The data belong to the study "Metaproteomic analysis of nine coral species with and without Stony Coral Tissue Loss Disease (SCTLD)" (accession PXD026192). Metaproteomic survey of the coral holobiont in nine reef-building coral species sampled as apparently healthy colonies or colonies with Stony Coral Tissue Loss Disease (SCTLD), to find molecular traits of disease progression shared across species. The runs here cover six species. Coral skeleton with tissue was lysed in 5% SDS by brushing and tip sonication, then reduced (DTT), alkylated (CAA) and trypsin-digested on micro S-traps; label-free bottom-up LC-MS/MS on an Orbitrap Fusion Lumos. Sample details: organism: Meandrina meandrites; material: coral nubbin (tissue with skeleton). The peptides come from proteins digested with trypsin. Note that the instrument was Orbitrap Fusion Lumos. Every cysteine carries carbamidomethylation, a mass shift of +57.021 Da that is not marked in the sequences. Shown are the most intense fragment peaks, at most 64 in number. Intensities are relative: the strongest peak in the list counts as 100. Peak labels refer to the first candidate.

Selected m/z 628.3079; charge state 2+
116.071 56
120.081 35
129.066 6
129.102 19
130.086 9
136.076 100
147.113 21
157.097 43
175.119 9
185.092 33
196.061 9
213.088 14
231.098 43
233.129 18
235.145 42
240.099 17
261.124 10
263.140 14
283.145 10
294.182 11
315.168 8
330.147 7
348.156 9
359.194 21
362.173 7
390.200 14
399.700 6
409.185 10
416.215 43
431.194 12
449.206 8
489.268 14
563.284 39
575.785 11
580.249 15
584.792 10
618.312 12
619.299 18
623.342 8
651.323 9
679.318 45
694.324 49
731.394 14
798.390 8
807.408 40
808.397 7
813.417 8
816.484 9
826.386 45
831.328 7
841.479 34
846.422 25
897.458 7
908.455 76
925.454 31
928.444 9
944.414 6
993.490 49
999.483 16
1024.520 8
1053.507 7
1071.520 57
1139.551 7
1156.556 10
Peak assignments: 147.113 y_1 +K, 359.194 y_3 +PD, 416.215 y_4 +G, 563.284 y_5 +F, 694.324 y_6 +M, 807.408 y_7 +I, 908.455 y_8 +T, 1071.520 y_9 +Y, 584.792 y_10²⁺ +P, 185.092 b_2 +SP, 348.156 b_3 +Y, 449.206 b_4 +T, 129.102 y_1-H2O, 130.086 y_1-NH3, 1053.507 y_9-H2O, 575.785 y_10-H2O²⁺, 330.147 b_3-H2O, 431.194 b_4-H2O, 157.097 a_2, 619.299 prec-H2O²⁺, 213.088 internal-PD, 233.129 internal-PY-CO, 261.124 internal-PY, 362.173 internal-PYT, 120.081 immonium F, 136.076 immonium Y
Assignment: SPYTIMFGPDK
Certainty: 99%
PTMs: none
Precursor error: +4.6 ppm
Intensity explained: 52%
Measured neutral mass: 1254.601 Da